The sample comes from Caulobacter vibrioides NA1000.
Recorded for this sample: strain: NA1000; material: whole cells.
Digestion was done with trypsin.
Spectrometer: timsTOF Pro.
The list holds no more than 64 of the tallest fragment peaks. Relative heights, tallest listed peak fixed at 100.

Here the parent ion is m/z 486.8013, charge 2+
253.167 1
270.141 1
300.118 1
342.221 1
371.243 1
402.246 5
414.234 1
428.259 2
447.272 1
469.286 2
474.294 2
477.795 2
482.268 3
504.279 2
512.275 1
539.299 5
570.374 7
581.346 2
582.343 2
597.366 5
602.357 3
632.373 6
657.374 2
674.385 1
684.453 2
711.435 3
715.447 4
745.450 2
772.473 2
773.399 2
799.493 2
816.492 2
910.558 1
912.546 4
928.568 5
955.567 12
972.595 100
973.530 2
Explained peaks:
mz,ion
474.294,y4+
602.357,y5+ +Q
715.447,y6+ +I
816.492,y7+ +T
371.243,b3+ +RTI
482.268,b4-NH3+
581.346,b5-NH3+
477.795,precursor-H2O++
972.595,precursor+
Putative peptide: RTIQVLSR (probable)
Molecular formula: C41H77N15O12 | Theoretical neutral mass: 971.5876 Da | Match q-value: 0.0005 | Organism: Caulobacter vibrioides | Neutral mass: 971.588 Da | Residues the ladder does not order: V5-R8